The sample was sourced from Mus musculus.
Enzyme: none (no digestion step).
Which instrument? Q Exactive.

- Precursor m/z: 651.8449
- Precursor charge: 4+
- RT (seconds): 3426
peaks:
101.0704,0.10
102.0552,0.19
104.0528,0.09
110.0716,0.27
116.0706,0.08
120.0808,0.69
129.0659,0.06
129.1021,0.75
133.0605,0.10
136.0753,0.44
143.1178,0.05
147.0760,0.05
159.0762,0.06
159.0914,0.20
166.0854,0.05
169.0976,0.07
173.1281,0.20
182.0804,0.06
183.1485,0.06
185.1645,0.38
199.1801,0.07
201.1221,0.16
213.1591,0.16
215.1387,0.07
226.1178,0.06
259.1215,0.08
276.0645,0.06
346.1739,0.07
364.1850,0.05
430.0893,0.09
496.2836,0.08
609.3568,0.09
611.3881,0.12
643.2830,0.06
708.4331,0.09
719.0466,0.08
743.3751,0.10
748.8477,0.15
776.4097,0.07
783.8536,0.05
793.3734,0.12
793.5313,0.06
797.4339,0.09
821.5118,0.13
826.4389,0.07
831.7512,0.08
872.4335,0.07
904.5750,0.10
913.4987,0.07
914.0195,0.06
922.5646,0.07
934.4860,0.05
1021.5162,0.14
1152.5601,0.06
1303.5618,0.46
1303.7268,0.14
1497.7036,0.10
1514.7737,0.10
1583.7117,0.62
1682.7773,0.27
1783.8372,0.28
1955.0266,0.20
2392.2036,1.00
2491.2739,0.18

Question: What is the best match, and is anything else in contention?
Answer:
  IVLREPITVSSEQMSHFRTLNF 99%

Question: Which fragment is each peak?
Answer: imm. Q 101.0704, imm. E 102.0552, imm. M 104.0528, imm. H 110.0716, imm. F 120.0808, y1 166.0854, internal-TV-CO 173.1281, a2 185.1645, internal-TV 201.1221, b2 213.1591, internal-IT 215.1387, internal-LREP 496.2836, b5 611.3881, b6 708.4331, y12++ 748.8477, y13-NH3++ 783.8536, a7 793.5313, y6 797.4339, b7 821.5118, b8 922.5646, y7 934.4860, y8 1021.5162, y9 1152.5601, y13 1583.7117, y14 1682.7773, y15 1783.8372, b17 1955.0266, y20 2392.2036, y21 2491.2739

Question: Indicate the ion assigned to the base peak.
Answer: m/z 2392.2036 represents y20, namely the last 20 residues (LREPITVSSEQMSHFRTLNF), charge 1+.